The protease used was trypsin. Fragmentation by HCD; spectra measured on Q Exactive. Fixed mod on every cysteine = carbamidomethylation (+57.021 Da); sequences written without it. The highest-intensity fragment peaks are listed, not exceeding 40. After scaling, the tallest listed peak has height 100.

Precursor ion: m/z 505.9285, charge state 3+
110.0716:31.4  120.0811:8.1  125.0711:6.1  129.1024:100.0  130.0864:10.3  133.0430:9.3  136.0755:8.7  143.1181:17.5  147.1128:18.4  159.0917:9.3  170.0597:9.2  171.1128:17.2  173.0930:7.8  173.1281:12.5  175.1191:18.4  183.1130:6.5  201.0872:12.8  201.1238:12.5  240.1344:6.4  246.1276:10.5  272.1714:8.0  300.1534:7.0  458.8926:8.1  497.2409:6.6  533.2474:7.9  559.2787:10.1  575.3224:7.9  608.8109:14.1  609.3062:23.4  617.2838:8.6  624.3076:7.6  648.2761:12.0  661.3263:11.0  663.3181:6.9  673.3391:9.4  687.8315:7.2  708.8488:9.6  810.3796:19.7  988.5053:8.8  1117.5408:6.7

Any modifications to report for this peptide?
No, there is none to report.

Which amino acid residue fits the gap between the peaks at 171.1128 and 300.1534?
The residue matching the gap of 129.0406 is glutamate (E), residue mass 129.0426.

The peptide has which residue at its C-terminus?
The residue is lysine (K).

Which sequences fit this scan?
VAEVEGEQVDNKAK - 0.99

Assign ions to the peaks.
129.1024 → y1-H2O
130.0864 → y1-NH3
143.1181 → a2
147.1128 → y1
171.1128 → b2
201.1238 → y2-NH3
300.1534 → b3
559.2787 → y10^2
575.3224 → y5
608.8109 → y11^2
673.3391 → y12^2
708.8488 → y13^2
988.5053 → y9
1117.5408 → y10

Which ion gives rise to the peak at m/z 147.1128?
The ion at m/z 147.1128 is y1, corresponding to the last residue (K), charge 1+.

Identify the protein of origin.
Mitochondrial proton/calcium exchanger protein (LETM1, O95202, Homo sapiens), residues 452 to 465.

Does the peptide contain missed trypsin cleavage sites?
The count is 1, after K12.